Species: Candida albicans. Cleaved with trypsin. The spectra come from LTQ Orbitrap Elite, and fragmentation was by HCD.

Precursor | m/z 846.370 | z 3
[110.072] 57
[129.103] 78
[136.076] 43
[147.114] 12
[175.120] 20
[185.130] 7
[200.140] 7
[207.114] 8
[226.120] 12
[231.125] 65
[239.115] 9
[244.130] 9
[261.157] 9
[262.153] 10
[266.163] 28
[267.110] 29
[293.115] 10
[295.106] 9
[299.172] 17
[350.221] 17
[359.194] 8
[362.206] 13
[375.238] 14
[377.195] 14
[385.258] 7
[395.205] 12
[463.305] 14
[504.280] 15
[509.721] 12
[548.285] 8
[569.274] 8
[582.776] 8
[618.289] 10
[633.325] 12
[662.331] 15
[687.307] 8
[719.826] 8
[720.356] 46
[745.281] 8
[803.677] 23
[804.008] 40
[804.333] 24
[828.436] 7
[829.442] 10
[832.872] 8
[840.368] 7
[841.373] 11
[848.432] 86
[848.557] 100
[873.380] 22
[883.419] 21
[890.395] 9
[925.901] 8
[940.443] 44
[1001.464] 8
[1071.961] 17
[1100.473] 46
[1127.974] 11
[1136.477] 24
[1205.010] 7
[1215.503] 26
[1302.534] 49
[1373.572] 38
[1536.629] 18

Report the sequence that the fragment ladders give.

Converting the precursor at m/z 846.370 (3+) to neutral mass gives 2536.088 Da.

y series, read from the C-terminus, starting from water plus a proton (19.018):
y1 175.120: +156.102 = R
y2 262.153: +87.033 = S
y3 375.238: +113.085 = L/I
y4 504.280: +129.042 = E
y5 633.325: +129.045 = E
y6 720.356: +87.031 = S
y7 883.419: +163.063 = Y
y8 940.443: +57.024 = G
y9 1100.473: +160.030 = C(+57.02)
y10 1215.503: +115.030 = D
y11 1302.534: +87.031 = S
y12 1373.572: +71.038 = A
y13 1536.629: +163.057 = Y
Step from the last y ion to MH+: 1000.47 = a gap, not read here

b ions in order from the N-terminus, measured from a proton (1.007):
b2 266.163: +265.156 = a mass that would fit H + K
b3 395.205: +129.042 = E
b5 687.307: +292.102 = a mass that would fit E + Y
b 873.380: +186.073 = a mass that would fit W, or A + D, or E + G
b 1001.464: +128.084 = K

That gives [265.156]E[292.102][186.073]KYASDC[+57.0215]GYSEELSR; these steps do not settle the rest. Read L as L or I.

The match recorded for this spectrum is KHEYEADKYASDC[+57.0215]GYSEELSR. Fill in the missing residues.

Gap 265.156 -> KH (265.154)
Gap 292.102 -> YE (292.106)
Gap 186.073 -> AD (186.064)
Calculated mass 2536.081 Da; observed 2536.088 Da.

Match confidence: almost certain
Explained peaks: {"175.120": "y1", "262.153": "y2", "375.238": "y3", "504.280": "y4", "633.325": "y5", "720.356": "y6", "883.419": "y7", "940.443": "y8", "1100.473": "y9", "1215.503": "y10", "1302.534": "y11", "1373.572": "y12", "1536.629": "y13", "832.872": "y14(2+)", "925.901": "y16(2+)", "1071.961": "y18(2+)", "1136.477": "y19(2+)", "1205.010": "y20(2+)", "803.677": "y20(3+)", "266.163": "b2", "395.205": "b3", "687.307": "b5", "873.380": "b7", "1001.464": "b8", "582.776": "b9(2+)", "618.289": "b10(2+)", "244.130": "y4-NH3(2+)", "1127.974": "y19-NH3(2+)", "377.195": "b3-H2O", "840.368": "parent-H2O(3+)", "239.115": "int(HE-CO)", "267.110": "int(HE)", "293.115": "int(EY)", "110.072": "H immonium", "136.076": "Y immonium", "804.008": "y20(3+) M+1"}